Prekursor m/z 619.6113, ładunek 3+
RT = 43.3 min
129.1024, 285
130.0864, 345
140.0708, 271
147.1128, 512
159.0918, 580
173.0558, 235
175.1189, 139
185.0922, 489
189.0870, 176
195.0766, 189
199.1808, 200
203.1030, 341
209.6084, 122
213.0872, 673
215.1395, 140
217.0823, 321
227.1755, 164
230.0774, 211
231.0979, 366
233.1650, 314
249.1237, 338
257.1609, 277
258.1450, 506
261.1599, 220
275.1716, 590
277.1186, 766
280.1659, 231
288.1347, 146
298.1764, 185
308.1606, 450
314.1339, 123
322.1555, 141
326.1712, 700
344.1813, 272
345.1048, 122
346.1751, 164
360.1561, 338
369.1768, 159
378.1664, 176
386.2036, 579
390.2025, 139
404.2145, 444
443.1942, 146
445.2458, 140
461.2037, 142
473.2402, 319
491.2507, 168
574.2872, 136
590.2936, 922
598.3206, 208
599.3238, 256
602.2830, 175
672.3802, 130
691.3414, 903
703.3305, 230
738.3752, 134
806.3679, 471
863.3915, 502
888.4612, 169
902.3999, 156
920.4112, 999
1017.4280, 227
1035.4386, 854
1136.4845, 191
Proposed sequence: ETIFETTDGGDTWEQK
Chance of being right: 99%
PTMs: none | Formula: C80H117N19O32 | Theoretical neutral mass: 1855.8112 Da | Cleavages seen: 13 of 15 | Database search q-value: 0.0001 | Protein: Photosystem II assembly lipoprotein Ycf48 (ycf48, P73069) | Location: 70-85 | Protein's organism: Synechocystis sp. | Residues whose order the peaks leave open: E1-T2, E5-T6
Peak identities: y8 at 920.4112 | y4 at 590.2936 | y5 at 691.3414 | y9 at 1035.4386 | internal FE at 277.1186 | b3-18 at 326.1712 | b2-18 at 213.0872 | y2 at 275.1716 | imm. W at 159.0918 | y3-18 at 386.2036 | y1 at 147.1128 | y2-17 at 258.1450 | y7 at 863.3915 | y6 at 806.3679 | y3 at 404.2145 | b2 at 231.0979 | y1-17 at 130.0864 | a2 at 203.1030 | internal FET-18 at 360.1561 | internal FE-28 at 249.1237 | internal TD at 217.0823 | b4-18 at 473.2402 | internal IF-28 at 233.1650 | y1-18 at 129.1024 | y2-18 at 257.1609 | b3 at 344.1813 | internal DG at 173.0558 | b6-18 at 703.3305 | y9-18 at 1017.4280 | internal IF at 261.1599 | internal DGG at 230.0774 | y10 at 1136.4845 | internal FET at 378.1664 | internal TD-28 at 189.0870 | b5-18 at 602.2830 | b4 at 491.2507 | y5^2+ at 346.1751 | y8-18 at 902.3999 | internal TW at 288.1347 | internal TI at 215.1395 | internal IFE at 390.2025 | internal DGGD at 345.1048

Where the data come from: Source organism: Synechocystis sp. PCC 6803 substr. GT-I. Sample details: strain: PCC 6803 substrain GT-I; material: cells; medium: BG-11; setting: turbidostat photobioreactor, artificial day-night light regime, 7% CO2. The sample was digested using trypsin. Note that the data were acquired on Q Exactive HF with HCD fragmentation.